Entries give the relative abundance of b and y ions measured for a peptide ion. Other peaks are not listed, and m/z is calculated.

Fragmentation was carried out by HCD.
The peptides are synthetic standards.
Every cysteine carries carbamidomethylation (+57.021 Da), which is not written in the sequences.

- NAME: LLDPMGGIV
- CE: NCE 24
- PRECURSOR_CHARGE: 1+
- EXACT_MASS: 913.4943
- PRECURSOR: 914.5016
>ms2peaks
342.202	2 = b3
439.255	2 = b4
570.296	11 = b5
573.307	72 = y6
627.317	13 = b6
684.339	32 = b7
688.333	34 = y7
797.423	100 = b8
801.417	1 = y8
//

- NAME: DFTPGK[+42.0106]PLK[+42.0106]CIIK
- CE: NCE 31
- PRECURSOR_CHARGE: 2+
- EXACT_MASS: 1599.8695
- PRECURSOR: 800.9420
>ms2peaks
147.113	5 = y1
260.197	5 = y2
263.103	22 = b2
364.150	8 = b3
373.281	2 = y3
457.281	4 = y7++
533.312	9 = y4
542.333	8 = y8++
619.370	84 = y10++
669.894	8 = y11++
688.330	3 = b6
703.417	8 = y5
816.501	3 = y6
913.554	100 = y7
1083.659	5 = y8
1140.681	13 = y9
1237.734	35 = y10
1338.781	1 = y11
//

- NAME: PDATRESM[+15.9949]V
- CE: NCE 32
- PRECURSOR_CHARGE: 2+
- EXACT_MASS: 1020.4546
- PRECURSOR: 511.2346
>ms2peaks
118.086	5 = y1
213.087	43 = b2
265.122	5 = y2
284.124	10 = b3
335.661	3 = b6++
352.154	3 = y3
379.177	22 = b7++
385.172	2 = b4
452.695	24 = b8++
541.273	3 = b5
637.297	6 = y5
670.315	6 = b6
738.345	17 = y6
757.348	14 = b7
809.382	59 = y7
904.383	12 = b8
924.409	100 = y8
//

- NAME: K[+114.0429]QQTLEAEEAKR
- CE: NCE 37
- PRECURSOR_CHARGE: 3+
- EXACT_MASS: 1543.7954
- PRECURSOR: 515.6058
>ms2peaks
175.119	44 = y1
187.629	3 = y3++
250.135	2 = b3++
252.150	2 = y4++
300.659	4 = b4++
303.214	10 = y2
316.672	5 = y5++
352.190	16 = y6++
371.204	13 = b2
374.251	40 = y3
416.712	5 = y7++
457.241	1 = b7++
473.254	4 = y8++
499.262	16 = b3
503.294	66 = y4
523.777	3 = y9++
587.807	3 = y10++
600.310	37 = b4
632.336	66 = y5
651.836	1 = y11++
703.373	100 = y6
713.394	16 = b5
832.416	70 = y7
842.437	8 = b6
913.474	3 = b7
945.500	16 = y8
1042.516	1 = b8
1046.548	9 = y9
1174.606	2 = y10
//

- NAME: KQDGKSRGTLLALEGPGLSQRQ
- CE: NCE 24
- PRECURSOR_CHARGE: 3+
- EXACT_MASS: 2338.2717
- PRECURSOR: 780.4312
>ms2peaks
393.217	29 = y7++
421.728	14 = y8++
518.268	14 = y4
592.841	29 = b11++
628.359	43 = b12++
684.902	57 = b13++
749.423	100 = b14++
777.934	57 = b15++
785.426	57 = y7
842.448	71 = y8
971.490	29 = y9
984.553	14 = y19++
1042.066	29 = y20++
1106.096	14 = y21++
//

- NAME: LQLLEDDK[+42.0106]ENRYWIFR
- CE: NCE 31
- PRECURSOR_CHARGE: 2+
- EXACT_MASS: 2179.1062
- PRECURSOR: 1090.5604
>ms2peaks
175.119	22 = y1
242.150	34 = b2
322.187	4 = y2
355.234	22 = b3
435.271	5 = y3
621.351	9 = y4
677.357	100 = y9++
734.870	75 = y10++
784.414	9 = y5
792.384	20 = y11++
913.447	3 = y13++
969.989	8 = y14++
1054.558	4 = y7
1396.707	3 = b11
//

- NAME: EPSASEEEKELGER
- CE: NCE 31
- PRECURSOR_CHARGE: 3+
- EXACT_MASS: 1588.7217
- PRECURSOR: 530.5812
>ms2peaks
175.119	7 = y1
181.095	20 = y3++
361.183	17 = y3
366.206	4 = y6++
430.727	4 = y7++
474.267	16 = y4
495.249	7 = y8++
559.770	15 = y9++
603.286	100 = y10++
638.804	28 = y11++
682.320	70 = y12++
730.847	2 = y13++
731.405	10 = y6
860.447	9 = y7
989.490	7 = y8
1118.532	2 = y9
1205.564	2 = y10
//